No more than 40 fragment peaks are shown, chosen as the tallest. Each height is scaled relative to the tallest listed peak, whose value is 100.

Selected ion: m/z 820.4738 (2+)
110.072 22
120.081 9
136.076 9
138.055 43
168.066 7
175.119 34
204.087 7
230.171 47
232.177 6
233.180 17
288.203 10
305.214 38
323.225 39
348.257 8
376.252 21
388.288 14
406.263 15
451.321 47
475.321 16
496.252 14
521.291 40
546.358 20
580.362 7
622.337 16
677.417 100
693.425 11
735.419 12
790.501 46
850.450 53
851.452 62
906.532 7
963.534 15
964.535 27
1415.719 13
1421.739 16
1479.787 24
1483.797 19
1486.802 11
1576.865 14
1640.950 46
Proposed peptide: [TMTpro]-TDTLDLPEK[TMTpro]
Estimated probability: 99%
Other contenders: nothing close
Mods: a TMTpro tag on the N-terminus and a TMTpro tag on K9; Molecular formula: C60[13C]14H124N12[15N]4O24; Monoisotopic mass: 1638.9325 Da; Error: +0.3 ppm; Explained intensity: 40%; Bonds covered: 8 of 8; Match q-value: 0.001; Protein match: Endoplasmic reticulum aminopeptidase 2 (ERAP2, Q6P179); Position in protein: 609-617; Protein's organism: Homo sapiens; Observed mass: 1638.933 Da; Residues the ladder does not order: none
Peak assignments:
- cleaved tag, 305.21
- b(1), 406.26
- y(1), 451.32
- b(2), 521.29
- y(2), 580.36
- b(3), 622.34
- y(3), 677.42
- b(4), 735.42
- y(4), 790.50
- b(5), 850.45
- b(6), 963.53

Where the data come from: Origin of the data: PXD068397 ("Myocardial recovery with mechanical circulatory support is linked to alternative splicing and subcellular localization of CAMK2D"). The specimen is from Homo sapiens. Protease used: trypsin. Run on Q Exactive HF-X. Fragment peaks have been charge-reduced to 1+ wherever their charge could be determined.